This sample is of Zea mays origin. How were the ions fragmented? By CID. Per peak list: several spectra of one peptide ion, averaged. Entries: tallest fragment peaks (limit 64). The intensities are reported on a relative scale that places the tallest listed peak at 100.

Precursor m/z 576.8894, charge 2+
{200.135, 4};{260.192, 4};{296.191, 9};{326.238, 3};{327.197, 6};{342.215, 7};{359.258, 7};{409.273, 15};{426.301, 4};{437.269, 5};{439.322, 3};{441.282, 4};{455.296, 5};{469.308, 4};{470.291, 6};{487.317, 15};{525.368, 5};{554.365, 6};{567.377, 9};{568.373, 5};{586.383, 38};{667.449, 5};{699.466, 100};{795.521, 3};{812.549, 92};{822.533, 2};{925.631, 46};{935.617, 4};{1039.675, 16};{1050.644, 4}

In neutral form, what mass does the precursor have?
Taking the proton mass 1.00728 off the m/z and then multiplying by 2 gives 1151.764 Da.

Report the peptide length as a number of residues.
10 residues.

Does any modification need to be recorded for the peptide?
No, nothing to report.

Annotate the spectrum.
ion	m/z
a2	200.135
y2	260.192
internal ILV	326.238
internal VQV	327.197
y3	359.258
b4-NH3	437.269
internal IILV	439.322
y4-H2O	469.308
y4-NH3	470.291
y4	487.317
b5	567.377
precursor-NH3^2+	568.373
y5	586.383
y6	699.466
y7-NH3	795.521
y7	812.549
y8	925.631
y9	1039.675

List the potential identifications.
  LNIILVQVLK | 0.99

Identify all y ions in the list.
y2, y3, y4, y5, y6, y7, y8 and y9.

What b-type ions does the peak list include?
b5.

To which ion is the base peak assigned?
The signal at m/z 699.466 is annotated y6: the last 6 residues (LVQVLK), charge 1+.